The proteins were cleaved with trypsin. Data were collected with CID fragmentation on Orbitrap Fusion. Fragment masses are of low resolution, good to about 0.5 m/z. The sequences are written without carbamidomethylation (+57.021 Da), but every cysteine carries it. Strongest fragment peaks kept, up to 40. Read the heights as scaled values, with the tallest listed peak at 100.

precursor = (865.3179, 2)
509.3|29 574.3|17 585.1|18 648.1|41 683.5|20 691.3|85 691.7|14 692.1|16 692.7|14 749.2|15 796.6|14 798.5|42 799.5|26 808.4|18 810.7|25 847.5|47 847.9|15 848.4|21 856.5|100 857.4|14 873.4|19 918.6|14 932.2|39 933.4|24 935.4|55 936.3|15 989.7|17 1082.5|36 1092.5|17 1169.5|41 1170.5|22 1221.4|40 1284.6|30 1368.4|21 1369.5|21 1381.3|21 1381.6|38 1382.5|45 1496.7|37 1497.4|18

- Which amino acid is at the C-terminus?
  Residue: lysine (K).

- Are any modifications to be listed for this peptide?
  Yes. On the peptide: formylation on the N-terminus.

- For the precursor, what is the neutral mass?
  1728.621 Da, found by subtracting 1.00728 from the m/z and multiplying the difference by 2.

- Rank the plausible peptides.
  * (+27.99)-CCPDSFHCEFQSK [90%]

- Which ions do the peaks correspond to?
  509.3: y4
648.1: b5
691.3: y11^2+
798.5: y6
799.5: y6 iso1
856.5: precursor-H2O^2+
932.2: b7
935.4: y7
936.3: y7 iso1
1082.5: y8
1169.5: y9
1170.5: y9 iso1
1221.4: b9
1284.6: y10
1368.4: b10
1369.5: b10 iso1
1381.6: y11